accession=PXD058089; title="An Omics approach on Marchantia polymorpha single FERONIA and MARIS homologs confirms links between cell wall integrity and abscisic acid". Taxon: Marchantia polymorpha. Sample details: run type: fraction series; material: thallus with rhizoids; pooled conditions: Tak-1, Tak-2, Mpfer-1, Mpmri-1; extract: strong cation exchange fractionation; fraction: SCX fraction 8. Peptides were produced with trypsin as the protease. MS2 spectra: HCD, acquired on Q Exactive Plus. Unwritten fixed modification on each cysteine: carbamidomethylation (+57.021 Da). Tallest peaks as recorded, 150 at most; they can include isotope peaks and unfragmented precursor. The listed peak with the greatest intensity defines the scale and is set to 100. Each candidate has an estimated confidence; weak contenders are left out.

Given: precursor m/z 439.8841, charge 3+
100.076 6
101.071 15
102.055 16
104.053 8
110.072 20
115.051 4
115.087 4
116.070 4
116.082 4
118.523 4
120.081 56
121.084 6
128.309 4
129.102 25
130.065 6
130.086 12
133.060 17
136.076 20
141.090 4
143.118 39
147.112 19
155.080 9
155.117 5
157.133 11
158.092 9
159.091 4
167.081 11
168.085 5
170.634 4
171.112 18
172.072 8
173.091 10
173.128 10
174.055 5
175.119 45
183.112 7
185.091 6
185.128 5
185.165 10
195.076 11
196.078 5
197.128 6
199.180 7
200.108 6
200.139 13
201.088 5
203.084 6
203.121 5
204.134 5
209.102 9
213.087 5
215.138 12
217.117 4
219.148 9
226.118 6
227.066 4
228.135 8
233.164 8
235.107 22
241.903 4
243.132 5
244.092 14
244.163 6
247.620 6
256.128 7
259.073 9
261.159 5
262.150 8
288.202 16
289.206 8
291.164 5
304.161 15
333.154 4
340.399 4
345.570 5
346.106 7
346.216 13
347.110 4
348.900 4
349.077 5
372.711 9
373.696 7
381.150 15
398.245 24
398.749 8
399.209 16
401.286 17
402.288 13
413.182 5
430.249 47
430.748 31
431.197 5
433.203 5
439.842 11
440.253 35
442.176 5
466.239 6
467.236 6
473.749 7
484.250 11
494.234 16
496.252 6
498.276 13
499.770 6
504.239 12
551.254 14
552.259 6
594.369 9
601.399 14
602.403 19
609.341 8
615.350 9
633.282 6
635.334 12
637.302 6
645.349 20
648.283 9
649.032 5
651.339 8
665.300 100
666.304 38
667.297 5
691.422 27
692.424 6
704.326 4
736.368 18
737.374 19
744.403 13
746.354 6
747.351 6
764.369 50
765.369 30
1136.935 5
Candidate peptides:
1. DQQAMVFVHSR [high]
PTMs: none | Chemical formula: C56H88N18O17S | Calculated mass: 1316.6296 Da | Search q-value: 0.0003 | Observed mass: 1316.630 Da | Order not shown by the fragments: D1-Q2, A4-M5
Annotation: 101.071 (imm(Q)), 104.053 (imm(M)), 110.072 (imm(H)), 120.081 (imm(F)), 121.084 (imm(F)+i), 158.092 (y1-17), 175.119 (y1), 200.108 (y3(2+)), 227.066 (b2-17), 244.092 (b2), 262.150 (y2), 372.711 (y6(2+)), 399.209 (y3), 473.749 (y8(2+)), 498.276 (y4), 645.349 (y5)